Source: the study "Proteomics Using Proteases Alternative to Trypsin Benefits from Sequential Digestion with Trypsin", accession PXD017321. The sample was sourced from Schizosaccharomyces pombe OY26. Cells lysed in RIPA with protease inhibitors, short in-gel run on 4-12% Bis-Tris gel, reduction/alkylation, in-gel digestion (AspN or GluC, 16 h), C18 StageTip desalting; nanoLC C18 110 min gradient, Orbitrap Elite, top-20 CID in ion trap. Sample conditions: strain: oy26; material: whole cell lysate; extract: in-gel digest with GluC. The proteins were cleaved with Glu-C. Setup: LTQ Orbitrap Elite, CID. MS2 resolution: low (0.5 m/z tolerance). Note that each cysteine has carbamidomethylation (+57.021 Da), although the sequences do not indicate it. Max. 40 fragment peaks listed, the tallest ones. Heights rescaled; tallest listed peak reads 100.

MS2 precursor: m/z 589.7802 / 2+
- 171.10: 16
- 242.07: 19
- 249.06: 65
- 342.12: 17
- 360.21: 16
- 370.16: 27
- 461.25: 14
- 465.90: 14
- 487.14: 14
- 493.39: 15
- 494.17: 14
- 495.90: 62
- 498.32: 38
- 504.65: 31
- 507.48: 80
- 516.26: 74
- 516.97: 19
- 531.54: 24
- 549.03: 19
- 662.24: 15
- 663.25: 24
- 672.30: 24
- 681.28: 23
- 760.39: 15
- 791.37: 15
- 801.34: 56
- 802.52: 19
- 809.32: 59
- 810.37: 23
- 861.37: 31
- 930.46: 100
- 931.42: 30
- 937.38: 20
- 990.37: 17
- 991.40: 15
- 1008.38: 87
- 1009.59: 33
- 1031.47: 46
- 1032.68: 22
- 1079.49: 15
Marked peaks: 930.46 [b9] | 1008.38 [y9] | 516.26 [b10²⁺] | 249.06 [y2] | 809.32 [y7] | 801.34 [b8] | 1031.47 [b10] | 498.32 [b5] | 504.65 [y9²⁺] | 931.42 [b9 M+1] | 370.16 [b4] | 663.25 [y6-H2O] | 672.30 [b7] | 810.37 [y7 M+1] | 681.28 [y6] | 937.38 [y8] | 242.07 [b3] | 802.52 [b8 M+1] | 342.12 [a4] | 990.37 [y9-H2O] | 360.21 [y3-H2O] | 171.10 [b2] | 1079.49 [y10] | 791.37 [y7-H2O] | 465.90 [b9²⁺]
Call: VAAQKSSEETE 0.99
Modified residues: none
Theoretical neutral mass: 1177.5463 Da
Matched intensity: 69%
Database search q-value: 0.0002
From protein: 26S proteasome regulatory subunit rpn10 (rpn10, O94444)
Protein's organism: Schizosaccharomyces pombe